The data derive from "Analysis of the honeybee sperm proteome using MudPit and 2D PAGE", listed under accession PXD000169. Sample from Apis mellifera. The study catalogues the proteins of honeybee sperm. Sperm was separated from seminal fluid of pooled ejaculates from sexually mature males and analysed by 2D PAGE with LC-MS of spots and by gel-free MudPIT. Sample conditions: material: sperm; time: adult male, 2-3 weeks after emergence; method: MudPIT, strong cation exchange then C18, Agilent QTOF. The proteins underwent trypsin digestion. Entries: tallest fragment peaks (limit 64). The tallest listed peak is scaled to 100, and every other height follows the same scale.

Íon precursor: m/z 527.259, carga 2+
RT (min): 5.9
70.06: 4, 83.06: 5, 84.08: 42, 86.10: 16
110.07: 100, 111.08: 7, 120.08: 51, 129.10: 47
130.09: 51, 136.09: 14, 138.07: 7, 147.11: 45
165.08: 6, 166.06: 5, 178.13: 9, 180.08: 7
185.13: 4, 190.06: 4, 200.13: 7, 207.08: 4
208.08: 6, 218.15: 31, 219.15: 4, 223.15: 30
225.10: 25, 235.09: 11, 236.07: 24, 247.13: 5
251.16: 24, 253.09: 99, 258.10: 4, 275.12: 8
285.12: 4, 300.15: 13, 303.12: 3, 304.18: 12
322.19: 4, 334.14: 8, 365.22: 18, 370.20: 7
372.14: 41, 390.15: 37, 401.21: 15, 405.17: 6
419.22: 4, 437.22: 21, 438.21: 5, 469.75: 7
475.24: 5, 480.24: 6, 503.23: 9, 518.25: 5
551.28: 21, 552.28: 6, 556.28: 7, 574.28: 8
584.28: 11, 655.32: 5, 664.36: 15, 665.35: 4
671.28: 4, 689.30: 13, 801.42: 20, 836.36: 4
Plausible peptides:
* DHHIADFAK [0.99]
Chemical formula: C47H68N14O14; Theoretical neutral mass: 1052.5039 Da; Explained intensity: 77%; Source protein: Pyruvate dehydrogenase E1 component subunit beta (LOC412522, A0A7M7RBA3); Species: Apis mellifera
Matched peaks:
  147.11 y1
  218.15 y2
  365.22 y3
  480.24 y4
  551.28 y5
  664.36 y6
  801.42 y7
  401.21 y7^2
  469.75 y8^2
  253.09 b2
  390.15 b3
  503.23 b4
  574.28 b5
  689.30 b6
  836.36 b7
  129.10 y1-18
  130.09 y1-17
  372.14 b3-18
  671.28 b6-18
  225.10 a2
  475.24 a4
  518.25 precursor-18^2
  185.13 internal IA
  247.13 internal HH-28
  275.12 internal HH
  300.15 internal IAD
  322.19 internal HIA
  334.14 internal ADF
  405.17 internal ADFA
  437.22 internal HIAD
  84.08 imm. K-17
  86.10 imm. L/I
  110.07 imm. H
  120.08 imm. F
  438.21 internal HIAD iso1
  552.28 y5 iso1